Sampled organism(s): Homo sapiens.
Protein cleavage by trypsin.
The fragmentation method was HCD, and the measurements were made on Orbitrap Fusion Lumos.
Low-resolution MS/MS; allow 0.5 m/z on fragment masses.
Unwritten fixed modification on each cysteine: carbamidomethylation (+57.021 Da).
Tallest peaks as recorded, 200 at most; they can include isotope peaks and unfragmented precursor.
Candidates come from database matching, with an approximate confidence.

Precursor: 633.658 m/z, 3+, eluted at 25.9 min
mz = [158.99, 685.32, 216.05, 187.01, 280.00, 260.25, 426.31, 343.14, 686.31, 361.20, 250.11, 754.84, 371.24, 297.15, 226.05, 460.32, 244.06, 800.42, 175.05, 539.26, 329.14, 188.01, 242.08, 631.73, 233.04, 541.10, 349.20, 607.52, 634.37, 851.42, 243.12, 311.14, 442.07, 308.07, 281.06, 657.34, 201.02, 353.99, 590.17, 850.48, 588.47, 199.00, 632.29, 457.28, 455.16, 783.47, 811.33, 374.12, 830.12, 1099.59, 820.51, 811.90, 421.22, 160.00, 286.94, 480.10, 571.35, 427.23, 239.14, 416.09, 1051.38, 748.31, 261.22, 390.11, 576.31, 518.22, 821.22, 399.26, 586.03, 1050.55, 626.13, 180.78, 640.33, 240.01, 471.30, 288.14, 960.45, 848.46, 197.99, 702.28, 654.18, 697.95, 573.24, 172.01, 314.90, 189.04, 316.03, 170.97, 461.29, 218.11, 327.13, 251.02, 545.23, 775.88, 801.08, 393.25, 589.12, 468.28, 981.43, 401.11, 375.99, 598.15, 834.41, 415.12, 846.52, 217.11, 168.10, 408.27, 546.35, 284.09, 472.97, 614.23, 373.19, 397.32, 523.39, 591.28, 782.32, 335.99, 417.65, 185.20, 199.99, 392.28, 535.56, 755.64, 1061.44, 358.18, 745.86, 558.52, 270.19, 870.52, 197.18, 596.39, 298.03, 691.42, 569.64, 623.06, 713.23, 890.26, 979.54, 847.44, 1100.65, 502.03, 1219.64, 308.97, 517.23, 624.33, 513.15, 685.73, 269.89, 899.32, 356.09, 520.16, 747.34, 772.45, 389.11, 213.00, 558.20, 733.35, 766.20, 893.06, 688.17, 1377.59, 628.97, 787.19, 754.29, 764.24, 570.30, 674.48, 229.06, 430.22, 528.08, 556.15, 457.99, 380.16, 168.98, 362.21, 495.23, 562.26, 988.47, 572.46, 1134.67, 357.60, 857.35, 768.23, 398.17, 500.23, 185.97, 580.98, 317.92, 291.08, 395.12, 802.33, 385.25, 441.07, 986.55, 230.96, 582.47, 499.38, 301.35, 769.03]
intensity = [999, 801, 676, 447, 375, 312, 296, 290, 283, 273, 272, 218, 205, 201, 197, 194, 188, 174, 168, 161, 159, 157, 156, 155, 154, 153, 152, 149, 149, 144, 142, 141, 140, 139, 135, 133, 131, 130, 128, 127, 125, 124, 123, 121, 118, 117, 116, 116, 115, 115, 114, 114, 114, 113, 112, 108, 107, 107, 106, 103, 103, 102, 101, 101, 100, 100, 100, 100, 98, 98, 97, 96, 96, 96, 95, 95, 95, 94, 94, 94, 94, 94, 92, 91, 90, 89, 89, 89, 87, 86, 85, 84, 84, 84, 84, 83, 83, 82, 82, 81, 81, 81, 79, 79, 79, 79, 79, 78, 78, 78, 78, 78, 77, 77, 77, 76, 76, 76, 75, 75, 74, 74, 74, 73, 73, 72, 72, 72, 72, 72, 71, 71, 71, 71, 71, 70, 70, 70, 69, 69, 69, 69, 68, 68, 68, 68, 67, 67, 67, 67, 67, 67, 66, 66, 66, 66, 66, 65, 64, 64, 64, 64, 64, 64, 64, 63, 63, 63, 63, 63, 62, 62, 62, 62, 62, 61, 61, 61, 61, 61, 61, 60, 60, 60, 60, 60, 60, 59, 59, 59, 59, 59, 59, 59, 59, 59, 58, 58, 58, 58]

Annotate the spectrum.
260.25  y2
517.23  y4
588.47  y5
685.32  y6
457.28  y8^2
607.52  y10^2
187.01  b2
430.22  b4
216.05  b4^2
558.20  b5
280.00  b5^2
986.55  b8
820.51  b14^2
371.24  y3-H2O
800.42  y7 or b7
1099.59  y9 or b9
158.99  Imm-W

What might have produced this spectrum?
DAENQKNWLDPAKEIK
Probability: 98%
Not ruled out: n/a

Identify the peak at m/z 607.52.
m/z 607.52, ion y10^2, the last 10 residues (NWLDPAKEIK), charge 2+.

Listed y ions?
y2, y4, y5, y6, y8 and y10.